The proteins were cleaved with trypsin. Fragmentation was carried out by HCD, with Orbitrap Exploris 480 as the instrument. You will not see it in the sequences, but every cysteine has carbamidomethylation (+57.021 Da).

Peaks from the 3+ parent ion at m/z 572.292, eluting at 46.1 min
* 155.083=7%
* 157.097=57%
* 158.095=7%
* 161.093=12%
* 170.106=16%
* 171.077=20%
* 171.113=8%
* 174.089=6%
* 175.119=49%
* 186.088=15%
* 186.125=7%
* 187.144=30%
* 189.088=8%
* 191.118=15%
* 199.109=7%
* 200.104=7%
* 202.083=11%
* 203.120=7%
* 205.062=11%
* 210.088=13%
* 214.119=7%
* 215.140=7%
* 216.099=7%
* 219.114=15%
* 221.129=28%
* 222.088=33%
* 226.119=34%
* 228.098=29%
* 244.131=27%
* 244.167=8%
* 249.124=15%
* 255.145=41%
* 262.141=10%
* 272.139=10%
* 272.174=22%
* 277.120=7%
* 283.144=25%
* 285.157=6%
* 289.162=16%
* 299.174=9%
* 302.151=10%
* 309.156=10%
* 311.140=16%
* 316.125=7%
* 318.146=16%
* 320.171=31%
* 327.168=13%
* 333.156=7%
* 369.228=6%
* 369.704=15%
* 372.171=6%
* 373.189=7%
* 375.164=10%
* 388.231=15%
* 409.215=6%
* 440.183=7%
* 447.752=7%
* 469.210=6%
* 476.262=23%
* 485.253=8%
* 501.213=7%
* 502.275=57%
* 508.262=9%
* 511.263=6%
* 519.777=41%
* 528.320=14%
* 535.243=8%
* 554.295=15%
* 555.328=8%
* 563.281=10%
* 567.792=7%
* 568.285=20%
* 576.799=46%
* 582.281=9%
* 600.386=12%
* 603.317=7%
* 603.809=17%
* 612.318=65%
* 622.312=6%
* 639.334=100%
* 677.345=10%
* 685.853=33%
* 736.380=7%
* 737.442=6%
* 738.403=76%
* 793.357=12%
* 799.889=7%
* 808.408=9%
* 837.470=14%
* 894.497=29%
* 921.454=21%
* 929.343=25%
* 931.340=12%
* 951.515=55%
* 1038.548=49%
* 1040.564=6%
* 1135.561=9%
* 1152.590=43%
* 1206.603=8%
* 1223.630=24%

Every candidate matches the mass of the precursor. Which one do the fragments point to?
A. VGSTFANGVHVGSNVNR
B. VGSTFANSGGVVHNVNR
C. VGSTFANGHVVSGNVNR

Option: B; peptide: VGSTFANSGGVVHNVNR. Match counts for b and y ions: 16 for A, 25 for B and 16 for C.

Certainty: confident
Assignments:
* 157.097 = b2
* 158.095 = y1-NH3
* 161.093 = internal ST-CO
* 171.077 = internal ST-H2O
* 174.089 = internal NS-CO
* 175.119 = y1
* 186.088 = internal AN
* 186.125 = internal NV-CO
* 189.088 = internal ST
* 191.118 = internal FA-CO
* 202.083 = internal NS
* 214.119 = internal NV
* 219.114 = internal FA
* 221.129 = internal TF-CO
* 226.119 = b3-H2O
* 244.131 = b3
* 249.124 = internal TF
* 272.139 = y2-NH3
* 289.162 = y2
* 316.125 = internal NSGG
* 320.171 = y5^2+
* 327.168 = b4-H2O
* 333.156 = internal FAN
* 369.704 = y6^2+
* 388.231 = y3
* 447.752 = y8^2+
* 476.262 = y9^2+
* 485.253 = y4-NH3
* 502.275 = y4
* 511.263 = y10-NH3^2+
* 519.777 = y10^2+
* 563.281 = b6
* 567.792 = y11-H2O^2+
* 568.285 = y11-NH3^2+
* 576.799 = y11^2+
* 603.317 = y12-H2O^2+
* 603.809 = y12-NH3^2+
* 612.318 = y12^2+
* 622.312 = y5-NH3
* 639.334 = y5
* 677.345 = y13-NH3^2+
* 685.853 = y13^2+
* 736.380 = y14^2+
* 738.403 = y6
* 799.889 = y16-NH3^2+
* 808.408 = y16^2+
* 837.470 = y7
* 894.497 = y8
* 951.515 = y9
* 1038.548 = y10
* 1135.561 = y11-NH3
* 1152.590 = y11
* 1206.603 = y12-NH3
* 1223.630 = y12